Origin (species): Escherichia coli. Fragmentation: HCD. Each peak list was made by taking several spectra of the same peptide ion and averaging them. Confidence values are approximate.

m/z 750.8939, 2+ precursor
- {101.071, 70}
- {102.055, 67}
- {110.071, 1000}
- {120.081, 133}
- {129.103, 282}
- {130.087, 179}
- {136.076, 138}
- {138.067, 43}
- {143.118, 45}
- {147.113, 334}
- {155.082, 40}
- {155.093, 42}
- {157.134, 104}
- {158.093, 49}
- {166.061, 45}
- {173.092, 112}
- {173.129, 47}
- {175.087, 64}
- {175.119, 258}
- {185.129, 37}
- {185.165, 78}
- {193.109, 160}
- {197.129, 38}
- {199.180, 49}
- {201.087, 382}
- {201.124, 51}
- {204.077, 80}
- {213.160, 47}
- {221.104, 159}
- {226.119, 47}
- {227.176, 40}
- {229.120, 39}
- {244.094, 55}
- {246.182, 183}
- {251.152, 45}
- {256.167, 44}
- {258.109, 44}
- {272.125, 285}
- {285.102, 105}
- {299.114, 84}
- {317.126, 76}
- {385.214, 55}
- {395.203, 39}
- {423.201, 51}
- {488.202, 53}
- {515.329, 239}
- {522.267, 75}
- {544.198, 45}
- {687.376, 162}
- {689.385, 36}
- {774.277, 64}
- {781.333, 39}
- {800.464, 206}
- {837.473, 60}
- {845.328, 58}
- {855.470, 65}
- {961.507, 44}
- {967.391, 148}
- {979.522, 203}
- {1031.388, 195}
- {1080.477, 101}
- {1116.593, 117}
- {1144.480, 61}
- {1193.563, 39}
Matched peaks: y1 (175.119), y4 (515.329), y6 (687.376), y7 (800.464), y8 (979.522), b2 (201.087), b3 (272.125), b5 (522.267), y1-NH3 (158.093), y8-H2O (961.507), a2 (173.092), int(AI-CO) (157.134), int(AI) (185.129), int(LV-CO) (185.165), int(DL-CO) (201.124), int(LV) (213.160), int(DL) (229.120), int(IH) (251.152), int(HY[Oxidation]) (317.126), int(GDLV) (385.214), imm(Q) (101.071), imm(E) (102.055), imm(H) (110.071), imm(Y) (136.076)
Best hit: AEAIHY[Oxidation]IGDLVQR
Chance of being right: 0.99
Elemental formula: C66H105N19O21
Intensity explained: 52%
Bonds covered: 7 of 12
Taxon: Escherichia coli